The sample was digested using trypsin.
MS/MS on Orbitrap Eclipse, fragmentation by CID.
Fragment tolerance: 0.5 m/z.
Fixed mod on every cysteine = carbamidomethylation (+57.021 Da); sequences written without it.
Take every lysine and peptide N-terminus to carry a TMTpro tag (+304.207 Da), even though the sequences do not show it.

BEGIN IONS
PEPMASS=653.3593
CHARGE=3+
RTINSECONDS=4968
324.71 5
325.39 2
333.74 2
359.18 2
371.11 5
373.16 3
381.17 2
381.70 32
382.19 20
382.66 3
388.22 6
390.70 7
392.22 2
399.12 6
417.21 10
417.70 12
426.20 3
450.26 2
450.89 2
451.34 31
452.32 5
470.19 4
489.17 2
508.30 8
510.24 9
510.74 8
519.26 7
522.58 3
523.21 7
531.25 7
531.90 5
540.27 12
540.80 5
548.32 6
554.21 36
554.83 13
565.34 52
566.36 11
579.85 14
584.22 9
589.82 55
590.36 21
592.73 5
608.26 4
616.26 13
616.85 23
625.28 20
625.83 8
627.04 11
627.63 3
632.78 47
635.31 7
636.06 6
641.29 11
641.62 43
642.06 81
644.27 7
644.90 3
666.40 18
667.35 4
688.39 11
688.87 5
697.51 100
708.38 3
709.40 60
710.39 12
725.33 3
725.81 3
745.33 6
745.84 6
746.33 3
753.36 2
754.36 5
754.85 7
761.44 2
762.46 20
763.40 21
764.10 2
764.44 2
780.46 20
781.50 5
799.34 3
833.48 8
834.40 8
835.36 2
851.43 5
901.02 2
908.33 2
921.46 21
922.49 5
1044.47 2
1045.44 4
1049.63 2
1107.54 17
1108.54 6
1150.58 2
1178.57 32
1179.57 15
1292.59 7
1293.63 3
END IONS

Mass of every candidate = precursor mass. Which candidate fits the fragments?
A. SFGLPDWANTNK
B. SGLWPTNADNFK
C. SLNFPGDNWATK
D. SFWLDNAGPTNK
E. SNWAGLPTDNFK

Final answer: A, SFGLPDWANTNK. How many b and y ions match? 16 for A, 2 for B, 3 for C, 11 for D and 3 for E.

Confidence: 99%
Assigned peaks:
451.34,y1
565.34,y2
666.40,y3
780.46,y4
851.43,y5
519.26,y6^2
625.28,y8^2
392.22,b1
709.40,b4
921.46,b6
1107.54,b7
554.21,b7^2
1178.57,b8
589.82,b8^2
1292.59,b9
697.51,b10^2
754.36,b11^2
548.32,y2-17
762.46,y4-18
763.40,y4-17
833.48,y5-18
834.40,y5-17
510.24,y6-18^2
616.26,y8-18^2
688.39,b10-18^2
566.36,y2 13C
667.35,y3 13C
781.50,y4 13C
835.36,y5-17 13C
922.49,b6 13C
1108.54,b7 13C
1179.57,b8 13C
1293.63,b9 13C